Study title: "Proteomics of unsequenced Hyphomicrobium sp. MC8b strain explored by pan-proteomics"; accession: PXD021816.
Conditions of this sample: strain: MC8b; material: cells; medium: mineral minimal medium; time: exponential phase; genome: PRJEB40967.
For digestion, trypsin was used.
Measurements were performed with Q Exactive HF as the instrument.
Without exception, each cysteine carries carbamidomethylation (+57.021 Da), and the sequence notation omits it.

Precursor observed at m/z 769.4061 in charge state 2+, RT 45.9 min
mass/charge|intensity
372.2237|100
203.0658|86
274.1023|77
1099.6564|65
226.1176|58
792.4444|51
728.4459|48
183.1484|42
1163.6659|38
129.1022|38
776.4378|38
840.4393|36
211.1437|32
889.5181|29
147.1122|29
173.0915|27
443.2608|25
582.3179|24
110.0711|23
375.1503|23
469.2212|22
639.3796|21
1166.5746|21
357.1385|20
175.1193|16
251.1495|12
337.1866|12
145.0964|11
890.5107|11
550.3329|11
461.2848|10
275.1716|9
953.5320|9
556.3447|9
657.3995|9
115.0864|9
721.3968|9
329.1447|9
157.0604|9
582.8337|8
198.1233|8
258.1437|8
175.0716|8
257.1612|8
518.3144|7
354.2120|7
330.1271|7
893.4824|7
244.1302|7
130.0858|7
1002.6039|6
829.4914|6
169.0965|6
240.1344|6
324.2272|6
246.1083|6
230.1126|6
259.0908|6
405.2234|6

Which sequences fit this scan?
1) SDATPILHM(+15.99)LAPQK (99%)

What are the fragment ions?
147.1122: y1
275.1716: y2
372.2237: y3
443.2608: y4
556.3447: y5
840.4393: y7
953.5320: y8
1163.6659: y10
203.0658: b2
274.1023: b3
375.1503: b4
1166.5746: b11
129.1022: y1-18
130.0858: y1-17
257.1612: y2-18
258.1437: y2-17
354.2120: y3-18
639.3796: y6-64
776.4378: y7-64
889.5181: y8-64
1002.6039: y9-64
1099.6564: y10-64
357.1385: b4-18
175.0716: a2
246.1083: a3
145.0964: internal-AT-28
169.0965: internal-AP
173.0915: internal-AT
183.1484: internal-PI-28
198.1233: internal-PQ-28
211.1437: internal-PI
226.1176: internal-PQ
251.1495: internal-LH
324.2272: internal-PIL
461.2848: internal-PILH
469.2212: internal-HM(+15.99)LA
110.0711: immonium H

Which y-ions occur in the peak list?
y1, y2, y3, y4, y5, y7, y8 and y10.